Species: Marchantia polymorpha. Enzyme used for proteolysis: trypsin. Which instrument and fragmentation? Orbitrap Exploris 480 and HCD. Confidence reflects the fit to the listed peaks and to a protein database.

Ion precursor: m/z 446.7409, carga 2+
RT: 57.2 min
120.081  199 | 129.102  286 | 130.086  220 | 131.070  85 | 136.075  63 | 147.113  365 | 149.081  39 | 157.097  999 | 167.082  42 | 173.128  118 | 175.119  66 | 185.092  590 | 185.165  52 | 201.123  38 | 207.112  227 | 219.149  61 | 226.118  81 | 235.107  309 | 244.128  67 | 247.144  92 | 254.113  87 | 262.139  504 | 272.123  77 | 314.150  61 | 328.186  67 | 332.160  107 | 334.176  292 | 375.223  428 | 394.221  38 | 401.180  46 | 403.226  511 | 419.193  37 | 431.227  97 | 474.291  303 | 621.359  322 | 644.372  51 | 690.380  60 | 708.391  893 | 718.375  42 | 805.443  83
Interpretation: SPSFVLDK
Confidence in the match: very high, 99%
PTMs: none; Monoisotopic mass: 891.4702 Da; Precursor mass error: -3.3 ppm; Backbone bonds with an ion: 7 of 7; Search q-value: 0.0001; Protein: C2H2-type domain-containing protein (AXG93_2294s1380, A0A176WEI8); Organism: Marchantia polymorpha; Measured neutral mass: 891.467 Da
Peak labels: imm(F) (120.081) | y1-H2O+ (129.102) | y1-NH3+ (130.086) | y1+ (147.113) | a2+ (157.097) | b2-H2O+ (167.082) | b2+ (185.092) | int(SF-CO) (207.112) | int(FV-CO) (219.149) | int(SF) (235.107) | a3+ (244.128) | int(FV) (247.144) | b3-H2O+ (254.113) | y2+ (262.139) | b3+ (272.123) | int(PSF-H2O) (314.150) | int(VLD) (328.186) | int(PSF) (332.160) | int(SFV) (334.176) | y3+ (375.223) | y7-H2O++ (394.221) | b4-H2O+ (401.180) | y7++ (403.226) | b4+ (419.193) | int(PSFV) (431.227) | y4+ (474.291) | y5+ (621.359) | y6-H2O+ (690.380) | y6+ (708.391) | y7+ (805.443)